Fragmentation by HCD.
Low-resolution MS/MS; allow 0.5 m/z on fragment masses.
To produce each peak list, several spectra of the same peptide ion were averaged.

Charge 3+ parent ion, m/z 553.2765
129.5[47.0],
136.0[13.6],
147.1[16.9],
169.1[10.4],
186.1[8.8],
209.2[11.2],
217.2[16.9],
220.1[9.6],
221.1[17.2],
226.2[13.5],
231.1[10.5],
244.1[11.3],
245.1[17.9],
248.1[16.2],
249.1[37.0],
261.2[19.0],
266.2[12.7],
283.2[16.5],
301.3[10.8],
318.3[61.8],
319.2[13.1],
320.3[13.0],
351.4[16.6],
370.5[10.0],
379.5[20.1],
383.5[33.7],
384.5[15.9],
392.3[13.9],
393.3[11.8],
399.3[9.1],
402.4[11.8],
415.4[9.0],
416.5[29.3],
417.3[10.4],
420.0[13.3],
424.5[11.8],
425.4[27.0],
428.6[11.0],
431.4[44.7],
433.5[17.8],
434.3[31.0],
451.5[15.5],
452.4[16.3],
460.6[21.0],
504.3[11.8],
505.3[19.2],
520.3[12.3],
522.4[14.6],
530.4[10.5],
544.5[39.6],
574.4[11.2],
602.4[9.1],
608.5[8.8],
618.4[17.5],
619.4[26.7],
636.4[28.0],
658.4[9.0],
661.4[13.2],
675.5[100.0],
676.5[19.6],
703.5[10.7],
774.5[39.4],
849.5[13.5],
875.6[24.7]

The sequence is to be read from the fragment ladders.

Since the precursor at m/z 553.2765 has charge 3+, its neutral mass is 1656.808 Da.

y series read C-terminus first; origin at water plus a proton (19.018):
y1 147.1: +128.1 = K/Q
y2 261.2: +114.1 = N
y3 318.3: +57.1 = G
y4 431.4: +113.1 = L/I
y5 544.5: +113.1 = L/I
y6 675.5: +131.0 = M
y7 774.5: +99.0 = V
y8 875.6: +101.1 = T
The last y ion falls 782.2 short of MH+, which corresponds to residues left unassigned

b ions read from the N-terminal end; the starting point is a proton (1.007):
b2 266.2: +265.2 = a gap consistent with H + K/Q
b? 522.4: +256.2 = perhaps K/Q + K/Q
b? 636.4: +114.0 = N

Between the cleavages of b 636.4 and y 875.6, by the precursor mass: 146.8 = perhaps F, or M(+15.99)

Sequence with mass gaps: [gap 265.2][gap 256.2]N[gap 146.8]TVMLLGN(K/Q). L is written for L/I.

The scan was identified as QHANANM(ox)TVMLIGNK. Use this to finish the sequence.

265.2: QH, 265.117 by calculation
256.2: ANA, 256.117 by calculation
146.8: M(ox), 147.035 by calculation
The peptide's calculated mass is 1656.808 Da.

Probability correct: 0.95
Runners-up: QHANANM(ox)TIMLVGNK | 0.05
Fragment ions for the leading candidate:
- y1, 147.1
- b4(2+), 226.2
- b2-H2O, 248.1
- b2-NH3, 249.1
- y2, 261.2
- b2, 266.2
- y3-NH3, 301.3
- y3, 318.3
- b7(2+), 392.3
- y4, 431.4
- b5-H2O, 504.3
- b5-NH3, 505.3
- b5, 522.4
- y5, 544.5
- b6-NH3, 619.4
- b6, 636.4
- y6-NH3, 658.4
- y12(2+), 661.4
- y6, 675.5
- y6 isotope, 676.5
- y7, 774.5
- y8, 875.6